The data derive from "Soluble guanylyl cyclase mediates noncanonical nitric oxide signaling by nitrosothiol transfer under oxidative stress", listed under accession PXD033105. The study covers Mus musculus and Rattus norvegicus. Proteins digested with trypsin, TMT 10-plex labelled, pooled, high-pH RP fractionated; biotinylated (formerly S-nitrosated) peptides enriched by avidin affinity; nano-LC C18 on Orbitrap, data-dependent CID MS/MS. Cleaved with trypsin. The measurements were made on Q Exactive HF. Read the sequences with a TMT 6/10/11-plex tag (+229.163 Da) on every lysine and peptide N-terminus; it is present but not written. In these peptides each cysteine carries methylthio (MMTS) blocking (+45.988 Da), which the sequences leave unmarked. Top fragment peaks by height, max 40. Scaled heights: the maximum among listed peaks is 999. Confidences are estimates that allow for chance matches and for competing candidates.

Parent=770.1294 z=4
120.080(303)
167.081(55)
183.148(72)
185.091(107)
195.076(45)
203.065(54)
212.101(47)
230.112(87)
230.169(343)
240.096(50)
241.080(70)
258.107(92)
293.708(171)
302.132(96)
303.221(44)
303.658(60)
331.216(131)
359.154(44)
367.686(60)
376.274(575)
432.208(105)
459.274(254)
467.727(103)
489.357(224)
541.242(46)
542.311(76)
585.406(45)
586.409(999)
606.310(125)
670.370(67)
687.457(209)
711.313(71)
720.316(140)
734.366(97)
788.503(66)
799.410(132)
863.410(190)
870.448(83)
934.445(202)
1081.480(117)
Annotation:
120.08,imm. F
203.07,internal SD
212.10,internal TQ-18
230.11,internal TQ
230.17,whole tag
240.10,internal QE-18
258.11,internal QE
293.71,y(3)^2
302.13,internal VSD
303.22,a(1)
331.22,b(1)
359.15,internal TQE
376.27,y(1)
459.27,b(2)
489.36,y(2)
542.31,b(3)-64
586.41,y(3)
606.31,b(3)
670.37,b(4)-64
687.46,y(4)
734.37,b(4)
788.50,y(5)
799.41,b(5)-64
863.41,b(5)
870.45,b(6)-64
934.45,b(6)
1081.48,b(7)
Possible peptides: {"TQM(ox)QEAM(ox)TQEVSDVFSDTTTPIK": "high"}
Precursor error: -3.3 ppm; Matched intensity: 83%; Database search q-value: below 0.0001; Organism: Rattus norvegicus; Neutral mass: 3076.488 Da; Residues the ladder does not order: T8-T18